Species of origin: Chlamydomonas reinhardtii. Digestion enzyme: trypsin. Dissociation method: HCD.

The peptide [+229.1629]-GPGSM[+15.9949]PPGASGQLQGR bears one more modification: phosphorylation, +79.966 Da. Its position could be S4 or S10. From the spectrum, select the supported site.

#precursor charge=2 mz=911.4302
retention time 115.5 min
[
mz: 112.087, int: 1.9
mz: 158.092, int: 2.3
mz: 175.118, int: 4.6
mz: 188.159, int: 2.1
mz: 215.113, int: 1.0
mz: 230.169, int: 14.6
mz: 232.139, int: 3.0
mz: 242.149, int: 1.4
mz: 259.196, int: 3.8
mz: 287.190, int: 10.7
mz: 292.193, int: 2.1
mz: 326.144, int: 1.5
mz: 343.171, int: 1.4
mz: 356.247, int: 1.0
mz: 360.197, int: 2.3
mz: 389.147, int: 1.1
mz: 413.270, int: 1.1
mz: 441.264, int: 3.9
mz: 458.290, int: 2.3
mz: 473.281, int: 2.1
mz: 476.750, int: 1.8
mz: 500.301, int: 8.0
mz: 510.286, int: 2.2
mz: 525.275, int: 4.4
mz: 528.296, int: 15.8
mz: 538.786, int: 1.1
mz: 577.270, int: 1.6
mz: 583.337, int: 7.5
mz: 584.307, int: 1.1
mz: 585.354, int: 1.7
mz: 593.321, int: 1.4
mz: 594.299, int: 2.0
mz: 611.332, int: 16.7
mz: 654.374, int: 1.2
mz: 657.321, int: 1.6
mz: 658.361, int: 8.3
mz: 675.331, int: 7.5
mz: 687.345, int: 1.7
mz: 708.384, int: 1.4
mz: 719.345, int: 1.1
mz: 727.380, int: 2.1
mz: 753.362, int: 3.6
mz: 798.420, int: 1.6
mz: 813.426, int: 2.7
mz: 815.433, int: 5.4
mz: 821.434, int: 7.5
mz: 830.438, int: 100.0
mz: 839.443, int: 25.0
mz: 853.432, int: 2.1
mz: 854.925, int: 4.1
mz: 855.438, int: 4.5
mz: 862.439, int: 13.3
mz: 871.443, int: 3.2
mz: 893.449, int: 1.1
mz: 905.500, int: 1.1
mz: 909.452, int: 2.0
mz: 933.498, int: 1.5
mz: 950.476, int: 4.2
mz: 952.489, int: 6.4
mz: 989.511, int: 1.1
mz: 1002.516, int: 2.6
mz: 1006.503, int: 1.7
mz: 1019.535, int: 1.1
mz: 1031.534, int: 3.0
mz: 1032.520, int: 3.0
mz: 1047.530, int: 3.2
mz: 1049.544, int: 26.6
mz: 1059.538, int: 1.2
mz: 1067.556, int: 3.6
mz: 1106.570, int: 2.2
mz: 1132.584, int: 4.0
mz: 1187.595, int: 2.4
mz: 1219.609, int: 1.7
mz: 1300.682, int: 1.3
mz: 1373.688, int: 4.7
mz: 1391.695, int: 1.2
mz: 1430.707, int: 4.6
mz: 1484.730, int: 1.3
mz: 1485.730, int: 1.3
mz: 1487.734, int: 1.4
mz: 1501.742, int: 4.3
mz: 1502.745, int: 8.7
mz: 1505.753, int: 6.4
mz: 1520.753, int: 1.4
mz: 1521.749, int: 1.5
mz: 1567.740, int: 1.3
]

The evidence from b_4 at 528.296 and b_5 at 675.331 fits S10 and not S4. The modified residue is S10: [+229.1629]-GPGSM[+15.9949]PPGAS[+79.9663]GQLQGR.

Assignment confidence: very strong, 99%
Fragment ions: 175.118 y_1, 232.139 y_2, 360.197 y_3, 473.281 y_4, 658.361 y_6, 287.190 b_1, 441.264 b_3, 528.296 b_4, 675.331 b_5, 158.092 y_1-NH3, 215.113 y_2-NH3, 343.171 y_3-NH3, 584.307 y_5-NH3, 727.380 y_7-H3PO4, 798.420 y_8-H3PO4, 855.438 y_9-H3PO4, 952.489 y_10-H3PO4, 476.750 y_10-H3PO4^2+, 1049.544 y_11-H3PO4, 525.275 y_11-H3PO4^2+, 719.345 y_15-H3PO4^2+, 510.286 b_4-H2O, 611.332 b_5-CH4SO, 657.321 b_5-H2O, 708.384 b_6-CH4SO, 933.498 b_9-CH4SO, 259.196 a_1, 356.247 a_2, 413.270 a_3, 500.301 a_4, 862.439 p-H3PO4^2+, 389.147 internal PGSM[+15.9949], 112.087 imm. R-NH3, 230.169 whole tag